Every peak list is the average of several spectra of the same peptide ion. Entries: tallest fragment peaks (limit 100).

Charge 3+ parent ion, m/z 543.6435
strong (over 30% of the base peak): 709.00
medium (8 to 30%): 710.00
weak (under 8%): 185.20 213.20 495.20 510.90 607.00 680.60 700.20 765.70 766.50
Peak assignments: y12^2 at 680.60 | y13^2 at 709.00 | y14^2 at 765.70 | b2 at 213.20
Shortlist:
* VLGFEGHGLAFLLQK: high
Chemical formula: C78H121N19O19; Theoretical neutral mass: 1627.9086 Da; From protein: Exosome complex exonuclease rrp6 (rrp6, Q10146); Protein positions: 325-339; Residues whose order the peaks leave open: F4-K15

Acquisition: This one is from Schizosaccharomyces pombe. Fragmentation was done with CID. MS2 resolution: low (0.5 m/z tolerance).